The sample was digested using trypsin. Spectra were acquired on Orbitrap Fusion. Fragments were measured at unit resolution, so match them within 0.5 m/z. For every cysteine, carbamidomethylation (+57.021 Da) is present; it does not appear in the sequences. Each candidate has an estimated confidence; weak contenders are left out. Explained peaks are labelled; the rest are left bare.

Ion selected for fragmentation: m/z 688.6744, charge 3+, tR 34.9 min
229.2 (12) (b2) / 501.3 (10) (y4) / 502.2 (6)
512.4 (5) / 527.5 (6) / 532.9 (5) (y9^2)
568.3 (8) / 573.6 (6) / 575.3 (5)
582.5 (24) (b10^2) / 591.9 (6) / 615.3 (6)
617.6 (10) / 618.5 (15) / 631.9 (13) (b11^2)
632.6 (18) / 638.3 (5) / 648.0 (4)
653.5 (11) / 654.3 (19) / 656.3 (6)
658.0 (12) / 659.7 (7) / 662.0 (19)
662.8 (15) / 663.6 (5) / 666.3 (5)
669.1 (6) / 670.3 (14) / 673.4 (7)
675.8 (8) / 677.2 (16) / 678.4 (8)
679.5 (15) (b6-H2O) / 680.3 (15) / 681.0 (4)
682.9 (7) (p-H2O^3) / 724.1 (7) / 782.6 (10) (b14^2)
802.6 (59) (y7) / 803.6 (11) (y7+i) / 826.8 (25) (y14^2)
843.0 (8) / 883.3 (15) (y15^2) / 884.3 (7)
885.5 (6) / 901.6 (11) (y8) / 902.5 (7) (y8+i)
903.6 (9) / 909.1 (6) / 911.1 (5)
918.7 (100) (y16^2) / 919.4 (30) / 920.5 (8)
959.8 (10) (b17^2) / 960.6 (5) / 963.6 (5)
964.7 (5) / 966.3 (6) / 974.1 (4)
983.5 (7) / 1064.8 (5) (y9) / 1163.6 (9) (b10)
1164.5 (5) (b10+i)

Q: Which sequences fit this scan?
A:
- VEAIFHMGDYVDDALQIK: 99%